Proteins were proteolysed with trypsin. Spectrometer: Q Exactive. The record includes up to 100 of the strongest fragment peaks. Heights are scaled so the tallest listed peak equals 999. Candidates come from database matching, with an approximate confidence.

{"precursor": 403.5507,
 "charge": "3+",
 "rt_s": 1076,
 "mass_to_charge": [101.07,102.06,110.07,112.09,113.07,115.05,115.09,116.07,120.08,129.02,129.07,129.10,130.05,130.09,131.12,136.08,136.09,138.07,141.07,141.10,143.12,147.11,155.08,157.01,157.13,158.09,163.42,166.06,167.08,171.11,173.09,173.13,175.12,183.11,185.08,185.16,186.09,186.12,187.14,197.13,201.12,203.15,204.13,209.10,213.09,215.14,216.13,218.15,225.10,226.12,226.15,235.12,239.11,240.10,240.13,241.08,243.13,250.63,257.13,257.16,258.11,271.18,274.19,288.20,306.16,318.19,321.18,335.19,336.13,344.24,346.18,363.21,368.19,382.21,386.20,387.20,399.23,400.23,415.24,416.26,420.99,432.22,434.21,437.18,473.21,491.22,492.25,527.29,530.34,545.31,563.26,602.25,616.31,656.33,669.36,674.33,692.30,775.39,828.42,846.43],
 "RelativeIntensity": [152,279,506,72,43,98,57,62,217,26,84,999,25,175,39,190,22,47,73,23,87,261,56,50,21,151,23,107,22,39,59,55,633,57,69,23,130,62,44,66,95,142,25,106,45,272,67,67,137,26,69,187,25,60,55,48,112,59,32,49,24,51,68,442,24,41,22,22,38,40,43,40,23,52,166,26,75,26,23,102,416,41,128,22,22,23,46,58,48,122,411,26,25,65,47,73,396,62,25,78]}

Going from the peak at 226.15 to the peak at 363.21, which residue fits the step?
The spacing of 137.06 matches histidine (H), whose residue mass is 137.06.

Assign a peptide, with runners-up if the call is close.
KPHATEEQLR
Certainty: 99%

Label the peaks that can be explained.
101.07 = Q immonium; 102.06 = E immonium; 110.07 = H immonium; 112.09 = R-NH3 immonium; 158.09 = y1-NH3; 175.12 = y1; 226.15 = b2; 271.18 = y2-NH3; 288.20 = y2; 306.16 = internal PHA; 346.18 = b3-NH3; 363.21 = b3; 399.23 = y3-NH3; 416.26 = y3; 492.25 = y8^2+; 527.29 = y4-H2O; 656.33 = y5-H2O; 775.39 = y6; 828.42 = y7-H2O; 846.43 = y7

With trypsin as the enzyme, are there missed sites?
Missed sites: 0.